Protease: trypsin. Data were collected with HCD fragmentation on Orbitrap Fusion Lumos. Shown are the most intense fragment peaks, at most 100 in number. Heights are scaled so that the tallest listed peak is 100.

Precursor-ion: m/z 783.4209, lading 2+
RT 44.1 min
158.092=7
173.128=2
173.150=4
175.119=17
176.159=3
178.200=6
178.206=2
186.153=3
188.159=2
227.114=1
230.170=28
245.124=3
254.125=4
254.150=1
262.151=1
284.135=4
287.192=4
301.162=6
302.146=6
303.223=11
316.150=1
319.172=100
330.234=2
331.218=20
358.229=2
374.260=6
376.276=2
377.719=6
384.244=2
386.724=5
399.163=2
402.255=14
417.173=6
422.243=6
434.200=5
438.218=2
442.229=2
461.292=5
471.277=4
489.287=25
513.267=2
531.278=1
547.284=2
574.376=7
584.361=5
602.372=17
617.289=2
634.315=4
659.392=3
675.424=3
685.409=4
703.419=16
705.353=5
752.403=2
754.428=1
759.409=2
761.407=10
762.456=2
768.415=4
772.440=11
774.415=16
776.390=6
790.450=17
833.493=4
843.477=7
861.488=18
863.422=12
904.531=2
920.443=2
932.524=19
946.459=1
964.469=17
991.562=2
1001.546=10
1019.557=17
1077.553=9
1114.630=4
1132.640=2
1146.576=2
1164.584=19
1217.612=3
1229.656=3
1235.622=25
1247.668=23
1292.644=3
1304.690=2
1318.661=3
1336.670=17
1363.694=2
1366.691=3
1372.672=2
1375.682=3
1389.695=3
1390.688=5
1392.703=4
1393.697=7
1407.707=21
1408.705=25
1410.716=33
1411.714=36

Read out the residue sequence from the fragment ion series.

Charge 2+ and m/z 783.4209 put the neutral mass of the precursor at 1564.827 Da.

Starting from water plus a proton (19.018), the y series reads from the C-terminus:
y1 175.119: +156.101 = R
y2 262.151: +87.032 = S
y3 319.172: +57.021 = G
y4 434.200: +115.028 = D
y5 547.284: +113.084 = L/I
y6 634.315: +87.031 = S
y7 705.353: +71.038 = A
y8 776.390: +71.037 = A
y9 863.422: +87.032 = S
y10 964.469: +101.047 = T
y11 1077.553: +113.084 = L/I
y12 1164.584: +87.031 = S
y13 1235.622: +71.038 = A
Remaining mass between the last y ion and MH+: 330.21 = T with the terminal +229.16

Take a proton (1.007) as the start and read the b series from the N-terminus:
b1 331.218: +330.211 = T with the terminal +229.16
b2 402.255: +71.037 = A
b3 489.287: +87.032 = S
b4 602.372: +113.085 = L/I
b5 703.419: +101.047 = T
b6 790.450: +87.031 = S
b7 861.488: +71.038 = A
b8 932.524: +71.036 = A
b9 1019.557: +87.033 = S
b10 1132.640: +113.083 = L/I
b11 1247.668: +115.028 = D
b12 1304.690: +57.022 = G
Last b ion to whole peptide (MH+, less water): 243.13 = maybe R + S; order not shown

The matching sequence is (tmt)-TASLTSAASIDGSR, which has a calculated mass of 1564.826 Da. These steps cannot tell L from I.

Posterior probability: 99%
What each peak is: 158.09 (y(1)-NH3) | 175.12 (y(1)) | 230.17 (whole tag) | 245.12 (y(2)-NH3) | 262.15 (y(2)) | 301.16 (y(3)-H2O) | 302.15 (y(3)-NH3) | 303.22 (a(1)) | 316.15 (internal SID) | 319.17 (y(3)) | 331.22 (b(1)) | 374.26 (a(2)) | 384.24 (b(2)-H2O) | 402.26 (b(2)) | 417.17 (y(4)-NH3) | 434.20 (y(4)) | 461.29 (a(3)) | 471.28 (b(3)-H2O) | 489.29 (b(3)) | 547.28 (y(5)) | 574.38 (a(4)) | 584.36 (b(4)-H2O) | 602.37 (b(4)) | 617.29 (y(6)-NH3) | 634.32 (y(6)) | 675.42 (a(5)) | 685.41 (b(5)-H2O) | 703.42 (b(5)) | 705.35 (y(7)) | 762.46 (a(6)) | 772.44 (b(6)-H2O) | 774.42 (precursor-H2O^2) | 776.39 (y(8)) | 790.45 (b(6)) | 833.49 (a(7)) | 843.48 (b(7)-H2O) | 861.49 (b(7)) | 863.42 (y(9)) | 904.53 (a(8)) | 932.52 (b(8)) | 946.46 (y(10)-H2O) | 964.47 (y(10)) | 991.56 (a(9)) | 1001.55 (b(9)-H2O) | 1019.56 (b(9)) | 1077.55 (y(11)) | 1114.63 (b(10)-H2O) | 1132.64 (b(10)) | 1146.58 (y(12)-H2O) | 1164.58 (y(12)) | 1217.61 (y(13)-H2O) | 1229.66 (b(11)-H2O) | 1235.62 (y(13)) | 1247.67 (b(11)) | 1304.69 (b(12))